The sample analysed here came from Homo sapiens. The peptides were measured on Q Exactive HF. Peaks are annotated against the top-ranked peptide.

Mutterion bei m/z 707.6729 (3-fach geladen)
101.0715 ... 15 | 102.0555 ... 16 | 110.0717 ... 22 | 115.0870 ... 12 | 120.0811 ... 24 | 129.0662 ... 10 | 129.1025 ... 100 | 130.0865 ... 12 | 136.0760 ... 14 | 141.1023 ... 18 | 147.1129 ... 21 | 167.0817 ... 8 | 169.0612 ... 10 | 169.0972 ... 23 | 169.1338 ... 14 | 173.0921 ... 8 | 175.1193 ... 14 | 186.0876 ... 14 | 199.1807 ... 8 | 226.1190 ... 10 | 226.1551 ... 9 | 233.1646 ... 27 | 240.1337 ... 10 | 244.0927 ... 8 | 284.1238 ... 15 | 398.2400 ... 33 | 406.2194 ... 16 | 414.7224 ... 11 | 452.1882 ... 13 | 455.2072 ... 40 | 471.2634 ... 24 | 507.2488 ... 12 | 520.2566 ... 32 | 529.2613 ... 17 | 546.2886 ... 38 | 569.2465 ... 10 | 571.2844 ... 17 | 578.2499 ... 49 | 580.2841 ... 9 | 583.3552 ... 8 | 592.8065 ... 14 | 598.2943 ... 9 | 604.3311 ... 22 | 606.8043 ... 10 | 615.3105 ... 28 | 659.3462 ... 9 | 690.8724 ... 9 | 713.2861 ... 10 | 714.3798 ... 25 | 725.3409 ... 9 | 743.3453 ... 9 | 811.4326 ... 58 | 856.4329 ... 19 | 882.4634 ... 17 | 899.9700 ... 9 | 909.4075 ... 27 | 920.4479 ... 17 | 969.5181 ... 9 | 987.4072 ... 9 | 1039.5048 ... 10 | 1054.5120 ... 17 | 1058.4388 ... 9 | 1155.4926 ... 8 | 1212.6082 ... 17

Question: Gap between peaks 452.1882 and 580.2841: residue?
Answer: The spacing of 128.0959 matches lysine (K), whose residue mass is 128.0950.

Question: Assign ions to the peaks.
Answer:
y1 147.1129
y5 546.2886
y6 713.2861
y8 909.4075
y8^2 455.2072
b2 186.0876
b4 452.1882
b5 580.2841
b6 743.3453
b7 856.4329
b8 969.5181
b10^2 571.2844
b11 1212.6082
b11^2 606.8043
y1-H2O 129.1025
y1-NH3 130.0865
y3-NH3^2 173.0921
y5-NH3 529.2613
y6-H3PO4 615.3105
y7-H3PO4 714.3798
y8-H3PO4 811.4326
y8-H3PO4^2 406.2194
y9-H3PO4 882.4634
y11-H3PO4 1054.5120
b2-NH3 169.0612
b6-H2O 725.3409
b11-NH3^2 598.2943
internal AP-CO 141.1023
internal AP 169.0972
internal GDA 244.0927
internal DAP 284.1238
imm Q 101.0715
imm E 102.0555
imm H 110.0717
imm Y 136.0760

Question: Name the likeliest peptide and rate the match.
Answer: GQEHKYLLGDAPVS(+79.97)PSSQK [0.98]

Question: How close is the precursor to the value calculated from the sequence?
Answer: Expected m/z 707.6719; deviation +1.4 ppm.